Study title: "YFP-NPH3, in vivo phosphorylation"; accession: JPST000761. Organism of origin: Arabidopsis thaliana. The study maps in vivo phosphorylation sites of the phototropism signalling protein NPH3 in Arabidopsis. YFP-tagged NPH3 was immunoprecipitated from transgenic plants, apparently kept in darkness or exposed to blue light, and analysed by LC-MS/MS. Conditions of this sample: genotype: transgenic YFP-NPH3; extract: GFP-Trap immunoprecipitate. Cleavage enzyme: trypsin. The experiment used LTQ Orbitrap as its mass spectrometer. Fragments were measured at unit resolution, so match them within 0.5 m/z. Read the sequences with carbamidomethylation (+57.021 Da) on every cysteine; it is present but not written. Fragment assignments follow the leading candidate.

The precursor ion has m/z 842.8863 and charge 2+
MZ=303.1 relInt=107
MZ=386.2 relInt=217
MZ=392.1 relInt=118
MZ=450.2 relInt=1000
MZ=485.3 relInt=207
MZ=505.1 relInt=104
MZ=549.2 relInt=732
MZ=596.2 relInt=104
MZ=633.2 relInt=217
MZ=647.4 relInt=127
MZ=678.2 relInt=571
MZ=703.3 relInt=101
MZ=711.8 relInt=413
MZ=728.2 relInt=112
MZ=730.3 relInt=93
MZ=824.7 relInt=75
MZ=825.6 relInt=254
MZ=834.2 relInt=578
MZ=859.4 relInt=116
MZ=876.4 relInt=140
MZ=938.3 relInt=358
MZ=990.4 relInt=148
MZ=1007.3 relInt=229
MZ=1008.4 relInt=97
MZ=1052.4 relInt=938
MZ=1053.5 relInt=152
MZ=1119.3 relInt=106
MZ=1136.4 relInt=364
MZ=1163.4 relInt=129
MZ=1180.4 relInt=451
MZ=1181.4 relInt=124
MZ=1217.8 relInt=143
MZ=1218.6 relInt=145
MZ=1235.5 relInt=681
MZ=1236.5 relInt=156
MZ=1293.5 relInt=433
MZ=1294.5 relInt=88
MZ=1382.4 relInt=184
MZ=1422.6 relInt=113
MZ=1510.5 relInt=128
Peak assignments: y2 = 303.1 | y3 = 450.2 | y4 = 549.2 | y5 = 678.2 | y7 = 938.3 | y8 = 1052.4 | y9 = 1180.4 | y10 = 1293.5 | y10^2 = 647.4 | y11 = 1422.6 | y11^2 = 711.8 | b3 = 392.1 | b4 = 505.1 | b5 = 633.2 | b7 = 876.4 | b8 = 1007.3 | b9 = 1136.4 | b10 = 1235.5 | b11 = 1382.4 | b12 = 1510.5 | y9-NH3 = 1163.4 | b6-NH3 = 730.3 | b7-NH3 = 859.4 | b8-NH3 = 990.4 | b9-NH3 = 1119.3 | parent-H2O^2 = 834.2 | b8 iso1 = 1008.4 | y8 iso1 = 1053.5 | y9 iso1 = 1181.4 | b10 iso1 = 1236.5 | y10 iso1 = 1294.5
Suggested sequence: YVELQNEMEVM[Oxidation]QR (confidence 99%)
Explained intensity: 87%
Neutral mass: 1683.758 Da
Order not shown by the fragments: Y1-V2